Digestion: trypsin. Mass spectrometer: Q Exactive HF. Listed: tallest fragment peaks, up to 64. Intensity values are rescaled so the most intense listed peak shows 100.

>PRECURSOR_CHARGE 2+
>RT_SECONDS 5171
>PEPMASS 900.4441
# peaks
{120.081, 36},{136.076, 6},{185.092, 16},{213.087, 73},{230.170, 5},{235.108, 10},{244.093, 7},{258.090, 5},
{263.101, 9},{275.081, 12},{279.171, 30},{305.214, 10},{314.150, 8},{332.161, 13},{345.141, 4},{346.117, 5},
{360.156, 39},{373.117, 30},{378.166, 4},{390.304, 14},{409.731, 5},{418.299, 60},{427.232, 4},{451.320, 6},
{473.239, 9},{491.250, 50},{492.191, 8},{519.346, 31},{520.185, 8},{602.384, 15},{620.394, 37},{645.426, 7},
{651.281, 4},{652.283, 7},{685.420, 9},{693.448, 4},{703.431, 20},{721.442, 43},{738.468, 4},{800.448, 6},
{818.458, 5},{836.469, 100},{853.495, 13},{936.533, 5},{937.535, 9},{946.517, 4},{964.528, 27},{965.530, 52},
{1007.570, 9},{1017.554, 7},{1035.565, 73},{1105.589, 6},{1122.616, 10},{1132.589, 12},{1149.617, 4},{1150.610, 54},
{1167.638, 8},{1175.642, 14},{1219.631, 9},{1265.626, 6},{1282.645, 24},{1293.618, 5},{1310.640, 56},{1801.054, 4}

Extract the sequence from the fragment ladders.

In neutral form, the 2+ precursor at m/z 900.4441 has a mass of 1798.874 Da.

y-ion series, C-terminus onward, starting at 19.018 (water plus a proton):
y2 279.171: +260.153 = a gap that could be F + L/I
y4 491.250: +212.079 = a gap that could be D + P
y5 651.281: +160.031 = C(+57.02)
Subtract the last y ion from the whole peptide (MH+): 1148.60 = residues not identified by this step

The b ions, taken from the N-terminus, build up from a proton (1.007):
b1 418.299: +417.292 = L/I with the terminal +304.21
b2 519.346: +101.047 = T
b3 620.394: +101.048 = T
b4 721.442: +101.048 = T
b5 836.469: +115.027 = D
b6 964.528: +128.059 = Q
b7 1035.565: +71.037 = A
b8 1149.617: +114.052 = N

The steps fix (+304.21)-LTTTDQANC(+57.02)<212.079><260.153>, where a mass stands for residues that they leave open. Any L could be I.

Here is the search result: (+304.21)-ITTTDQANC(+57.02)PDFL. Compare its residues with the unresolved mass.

The gap of 212.079 is PD, calculated 212.080.
The gap of 260.153 is FL, calculated 260.152.
The whole peptide comes to 1798.873 Da, against 1798.874 measured.

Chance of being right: 99%
Fragment ions: 120.081 imm(F), 185.092 int PD-CO, 213.087 int PD, 235.108 int DF-CO, 244.093 int DQ, 258.090 int C(+57.02)P, 263.101 int DF, 275.081 int NC(+57.02), 279.171 y2, 305.214 cleaved tag, 345.141 int TDQ, 346.117 int ANC(+57.02), 360.156 int PDF, 373.117 int C(+57.02)PD, 390.304 a1, 418.299 b1, 473.239 y4-H2O, 491.250 y4, 519.346 b2, 520.185 int C(+57.02)PDF, 602.384 b3-H2O, 620.394 b3, 651.281 y5, 693.448 a4, 703.431 b4-H2O, 721.442 b4, 818.458 b5-H2O, 836.469 b5, 936.533 a6, 946.517 b6-H2O, 964.528 b6, 1007.570 a7, 1017.554 b7-H2O, 1035.565 b7, 1132.589 b8-NH3, 1149.617 b8